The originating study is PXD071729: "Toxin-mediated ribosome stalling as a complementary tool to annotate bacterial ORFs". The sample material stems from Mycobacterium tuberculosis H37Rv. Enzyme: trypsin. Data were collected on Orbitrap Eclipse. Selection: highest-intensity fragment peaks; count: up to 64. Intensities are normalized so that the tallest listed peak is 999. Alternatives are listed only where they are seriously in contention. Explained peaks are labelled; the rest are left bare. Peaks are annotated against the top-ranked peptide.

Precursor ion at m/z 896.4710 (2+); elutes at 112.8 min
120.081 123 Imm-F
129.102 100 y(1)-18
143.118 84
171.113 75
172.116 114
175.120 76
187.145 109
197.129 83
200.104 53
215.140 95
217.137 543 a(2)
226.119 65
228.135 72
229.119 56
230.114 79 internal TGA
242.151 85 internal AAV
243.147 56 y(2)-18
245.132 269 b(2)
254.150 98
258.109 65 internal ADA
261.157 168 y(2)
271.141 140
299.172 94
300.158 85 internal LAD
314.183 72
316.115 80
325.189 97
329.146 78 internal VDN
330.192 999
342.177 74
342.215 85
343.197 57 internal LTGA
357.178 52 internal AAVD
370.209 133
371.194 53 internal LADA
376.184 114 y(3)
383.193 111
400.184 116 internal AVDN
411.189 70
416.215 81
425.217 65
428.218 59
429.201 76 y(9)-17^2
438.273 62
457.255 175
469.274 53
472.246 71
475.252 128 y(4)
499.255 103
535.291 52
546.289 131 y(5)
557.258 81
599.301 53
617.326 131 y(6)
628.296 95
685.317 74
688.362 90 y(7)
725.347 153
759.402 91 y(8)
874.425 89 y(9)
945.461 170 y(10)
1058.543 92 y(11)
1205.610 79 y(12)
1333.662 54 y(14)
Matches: {"MILTGAFLADAAAAVDNK": 0.99}
PTMs: none; Elemental formula: C79H130N20O25S; Calculated mass: 1790.9237 Da; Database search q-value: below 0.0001; Taxon: Mycobacterium tuberculosis; Order not shown by the fragments: M1-I2, L3-T4, G5-A6, N17-K18